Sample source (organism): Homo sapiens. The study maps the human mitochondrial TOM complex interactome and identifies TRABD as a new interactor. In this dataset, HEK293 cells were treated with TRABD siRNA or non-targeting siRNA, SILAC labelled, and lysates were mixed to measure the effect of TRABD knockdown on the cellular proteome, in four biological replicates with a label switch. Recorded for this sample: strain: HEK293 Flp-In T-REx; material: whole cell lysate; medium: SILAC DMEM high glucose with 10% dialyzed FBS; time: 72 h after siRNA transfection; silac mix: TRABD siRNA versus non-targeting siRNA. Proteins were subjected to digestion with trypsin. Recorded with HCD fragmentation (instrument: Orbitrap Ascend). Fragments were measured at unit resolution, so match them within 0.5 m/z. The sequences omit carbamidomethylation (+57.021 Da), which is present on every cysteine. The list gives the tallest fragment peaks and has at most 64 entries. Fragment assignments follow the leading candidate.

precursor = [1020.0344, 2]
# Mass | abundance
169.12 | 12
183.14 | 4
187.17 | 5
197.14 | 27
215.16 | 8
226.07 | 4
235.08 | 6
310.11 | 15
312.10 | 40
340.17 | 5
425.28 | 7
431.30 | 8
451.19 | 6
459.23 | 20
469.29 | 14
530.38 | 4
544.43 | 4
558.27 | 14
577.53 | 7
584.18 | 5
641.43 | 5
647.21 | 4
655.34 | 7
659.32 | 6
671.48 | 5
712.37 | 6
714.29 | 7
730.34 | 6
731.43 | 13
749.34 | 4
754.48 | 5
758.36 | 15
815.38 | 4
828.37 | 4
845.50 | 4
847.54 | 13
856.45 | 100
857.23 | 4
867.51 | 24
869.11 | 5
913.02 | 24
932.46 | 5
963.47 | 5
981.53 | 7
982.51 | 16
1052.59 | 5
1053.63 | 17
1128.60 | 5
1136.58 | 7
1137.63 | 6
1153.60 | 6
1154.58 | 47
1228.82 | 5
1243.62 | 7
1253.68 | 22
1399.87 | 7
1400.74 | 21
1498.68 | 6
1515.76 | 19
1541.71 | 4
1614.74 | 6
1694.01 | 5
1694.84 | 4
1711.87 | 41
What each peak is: 187.17 -> a2; 197.14 -> b2-H2O; 215.16 -> b2; 226.07 -> y2; 310.11 -> b3-H2O; 340.17 -> y3; 425.28 -> b4; 451.19 -> y4-H2O; 469.29 -> y4; 584.18 -> y5; 714.29 -> y6-NH3; 731.43 -> y6; 758.36 -> y13²⁺; 847.54 -> y15-H2O²⁺; 856.45 -> y15²⁺; 867.51 -> y7 or b8-H2O; 913.02 -> y16²⁺; 963.47 -> y17²⁺; 982.51 -> y8; 1053.63 -> y9; 1136.58 -> y10-H2O; 1154.58 -> y10; 1253.68 -> y11; 1400.74 -> y12; 1498.68 -> y13-NH3; 1515.76 -> y13; 1614.74 -> y14; 1694.01 -> y15-H2O; 1711.87 -> y15
Leading candidate: ITLPVDFVTADK(+8)FDENAK(+8)
Conf.: confident
Mods: a heavy SILAC label on K12 and a heavy SILAC label on K18; Theoretical neutral mass: 2038.0594 Da; Share of listed intensity explained: 67%; Protein: Phosphoglycerate kinase 1 (PGK1, P00558); Species: Homo sapiens; Neutral mass: 2038.054 Da; Stretches of unproven order: D11-K12, A17-K18